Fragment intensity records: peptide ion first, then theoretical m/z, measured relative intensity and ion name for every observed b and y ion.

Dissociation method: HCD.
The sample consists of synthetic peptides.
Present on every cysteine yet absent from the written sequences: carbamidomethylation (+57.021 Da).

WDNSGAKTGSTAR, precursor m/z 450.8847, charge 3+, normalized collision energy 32
175.119   1801 <y1>; 246.156   500 <y2>; 296.656   200 <y6++>; 302.114   600 <b2>; 347.204   700 <y3>;
360.704   1100 <y7++>; 396.222   400 <y8++>; 424.733   1300 <y9++>; 434.236   1200 <y4>; 468.249   3201 <y10++>;
491.257   6201 <y5>; 525.270   2400 <y11++>; 582.784   6699 <y12++>; 592.305   10000 <y6>; 720.400   2200 <y7>;
791.437   800 <y8>; 848.458   1300 <y9>; 935.490   600 <y10>

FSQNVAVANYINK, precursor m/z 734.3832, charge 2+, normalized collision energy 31
147.113   3201 <y1>; 235.108   1000 <b2>; 261.156   2500 <y2>; 363.166   800 <b3>; 374.240   1300 <y3>;
477.209   1500 <b4>; 537.303   1100 <y4>; 576.278   1801 <b5>; 647.315   600 <b6>; 651.346   1899 <y5>;
722.383   4399 <y6>; 821.452   3201 <y7>; 892.489   10000 <y8>; 991.557   2100 <y9>; 1105.600   2600 <y10>

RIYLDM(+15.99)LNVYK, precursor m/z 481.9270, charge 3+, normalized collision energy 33
147.113   3799 <y1>; 270.192   2000 <b2>; 310.176   4900 <y2>; 331.187   100 <b5++>; 404.705   400 <b6++>;
409.245   1600 <y3>; 433.256   8101 <b3>; 506.263   900 <y8++>; 518.268   100 <b8++>; 523.287   3501 <y4>;
546.340   4099 <b4>; 636.372   2800 <y5>; 644.336   500 <y10++>; 661.367   10000 <b5>; 783.407   600 <y6>;
808.402   2700 <b6>; 898.434   600 <y7>; 921.486   200 <b7>; 1035.529   400 <b8>

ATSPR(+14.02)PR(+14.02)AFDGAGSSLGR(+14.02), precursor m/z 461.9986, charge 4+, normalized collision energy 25
173.092   500 <b2>; 180.124   400 <y3++>; 189.135   700 <y1>; 223.640   700 <y4++>; 246.156   7100 <y2>;
267.156   200 <y5++>; 359.240   5000 <y3>; 395.544   200 <b11+++>; 419.223   100 <b12+++>; 438.230   600 <b13+++>;
446.272   5200 <y4>; 506.788   100 <b9++>; 529.290   100 <y15+++>; 533.304   1200 <y5>; 552.953   100 <b17+++>;
558.301   600 <y16+++>; 564.301   2600 <b10++>; 590.326   1700 <y6>; 591.983   400 <y17+++>; 592.812   10000 <b11++>;
628.331   6899 <b12++>; 656.841   8901 <b13++>; 700.357   2400 <b14++>; 743.873   2600 <b15++>

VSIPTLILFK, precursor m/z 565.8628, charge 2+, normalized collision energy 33
147.113   500 <y1>; 187.108   1700 <b2>; 294.181   1400 <y2>; 407.265   1700 <y3>; 416.271   4600 <y7++>;
472.813   200 <y8++>; 520.349   1300 <y4>; 633.433   1000 <y5>; 734.481   1400 <y6>; 831.534   10000 <y7>;
944.618   600 <y8>; 1031.650   800 <y9>

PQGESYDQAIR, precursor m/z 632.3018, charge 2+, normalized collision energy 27
175.119   800 <y1>; 226.119   5200 <b2>; 283.140   800 <b3>; 288.203   300 <y2>; 359.240   400 <y3>;
412.183   1300 <b4>; 487.299   2000 <y4>; 499.215   200 <b5>; 583.775   1000 <y10++>; 602.326   1200 <y5>;
662.278   100 <b6>; 765.389   1000 <y6>; 777.305   700 <b7>; 852.421   2900 <y7>; 976.401   200 <b9>;
981.464   800 <y8>; 1038.485   10000 <y9>; 1089.485   100 <b10>; 1166.544   1600 <y10>

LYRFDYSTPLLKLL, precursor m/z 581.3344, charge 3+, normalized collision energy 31
132.102   1300 <y1>; 187.144   100 <y3++>; 245.186   800 <y2>; 348.179   500 <b5++>; 348.755   10000 <y6++>;
373.281   1899 <y3>; 399.278   600 <y7++>; 429.711   300 <b6++>; 433.256   300 <b3>; 473.227   400 <b7++>;
486.365   2100 <y4>; 523.751   200 <b8++>; 581.840   300 <y10++>; 599.449   1200 <y5>; 695.351   2900 <b5>;
696.502   6499 <y6>; 733.424   200 <y12++>; 805.951   400 <b13++>; 858.414   2200 <b6>; 945.446   2100 <b7>;
1046.494   2500 <b8>; 1256.631   200 <b10>; 1369.715   100 <b11>

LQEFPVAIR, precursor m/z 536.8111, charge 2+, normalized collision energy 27
175.119   300 <y1>; 242.150   4700 <b2>; 278.184   600 <y5++>; 288.203   200 <y2>; 351.719   200 <y6++>;
359.240   400 <y3>; 371.193   2000 <b3>; 458.309   200 <y4>; 480.269   600 <y8++>; 518.261   500 <b4>;
555.361   5200 <y5>; 702.430   3101 <y6>; 831.472   10000 <y7>; 959.531   300 <y8>

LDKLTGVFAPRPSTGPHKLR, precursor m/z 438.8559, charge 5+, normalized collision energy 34
175.119   3601 <y1>; 229.118   500 <b2>; 277.182   1700 <y4++>; 288.203   1801 <y2>; 325.708   1801 <y5++>;
354.219   1000 <y6++>; 357.213   1700 <b3>; 383.560   200 <y10+++>; 404.743   300 <y7++>; 415.911   7900 <y11+++>;
416.298   3899 <y3>; 439.590   5801 <y12+++>; 448.259   400 <y8++>; 470.297   500 <b4>; 473.274   200 <b9++>;
488.613   7100 <y13+++>; 496.785   1600 <y9++>; 521.635   500 <y14+++>; 540.642   600 <y15+++>; 553.357   2600 <y4>;
571.345   200 <b5>; 574.325   500 <y16+++>; 574.836   300 <y10++>; 623.362   10000 <y11++>; 628.366   1700 <b6>;
650.410   900 <y5>; 658.881   5601 <y12++>; 707.431   600 <y6>; 727.435   400 <b7>; 732.415   8301 <y13++>;
781.949   700 <y14++>; 808.479   200 <y7>; 810.460   3000 <y15++>; 860.984   1400 <y16++>; 895.511   200 <y8>;
992.564   1400 <y9>

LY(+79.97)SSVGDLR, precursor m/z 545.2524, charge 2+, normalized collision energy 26
175.119   1300 <y1>; 288.203   7598 <y2>; 357.121   7202 <b2>; 403.230   300 <y3>; 444.153   1700 <b3>;
460.251   3501 <y4>; 531.185   1000 <b4>; 559.320   1500 <y5>; 630.253   600 <b5>; 646.352   2300 <y6>;
733.384   10000 <y7>; 802.302   1500 <b7>; 976.414   3101 <y8>

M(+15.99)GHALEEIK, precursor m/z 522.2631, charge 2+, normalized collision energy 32
147.113   7998 <y1>; 205.064   900 <b2>; 260.197   9102 <y2>; 328.147   200 <b6++>; 342.123   3101 <b3>;
389.239   1000 <y3>; 392.668   700 <b7++>; 413.160   2200 <b4>; 420.235   10000 <y7++>; 448.745   1600 <y8++>;
518.282   1300 <y4>; 526.244   2100 <b5>; 631.366   2600 <y5>; 655.287   2400 <b6>; 702.403   5801 <y6>;
784.329   8301 <b7>; 839.462   1500 <y7>; 896.484   1100 <y8>; 897.413   1801 <b8>

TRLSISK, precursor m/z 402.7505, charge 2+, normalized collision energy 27
147.113   7998 <y1>; 229.640   300 <b4++>; 234.145   7202 <y2>; 258.156   900 <b2>; 329.698   600 <b6++>;
347.229   800 <y3>; 352.227   200 <y6++>; 371.240   400 <b3>; 434.261   300 <y4>; 458.272   4900 <b4>;
547.345   900 <y5>; 571.356   10000 <b5>; 658.388   9502 <b6>

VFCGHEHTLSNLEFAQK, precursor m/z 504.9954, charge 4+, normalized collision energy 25
147.113   700 <y1>; 247.144   1600 <b2>; 275.171   800 <y2>; 346.208   2100 <y3>; 368.205   300 <y6++>;
390.178   100 <b10+++>; 407.175   100 <b3>; 428.193   200 <b11+++>; 434.182   200 <b7++>; 484.706   800 <b8++>;
493.277   9902 <y4>; 541.248   1100 <b9++>; 584.764   1400 <b10++>; 590.946   400 <y15+++>; 622.320   3899 <y5>;
639.969   300 <y16+++>; 641.785   10000 <b11++>; 698.327   4099 <b12++>; 735.404   400 <y6>; 762.849   1200 <b13++>;
867.357   200 <b7>; 936.479   100 <y8>; 968.404   100 <b8>; 1081.488   100 <b9>

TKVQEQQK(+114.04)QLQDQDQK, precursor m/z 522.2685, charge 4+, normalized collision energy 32
147.113   1100 <y1>; 229.142   200 <b4++>; 230.150   3101 <b2>; 275.171   3000 <y2>; 293.663   800 <b5++>;
329.218   1400 <b3>; 357.693   700 <b6++>; 390.198   2600 <y3>; 442.577   400 <b10+++>; 457.277   1300 <b4>;
518.257   2400 <y4>; 542.791   1200 <b8++>; 586.320   1600 <b5>; 606.820   1400 <b9++>; 622.815   1500 <y9++>;
633.284   10000 <y5>; 663.362   700 <b10++>; 714.378   1200 <b6>; 761.342   3401 <y6>; 842.437   1500 <b7>;
874.427   2100 <y7>; 1002.485   600 <y8>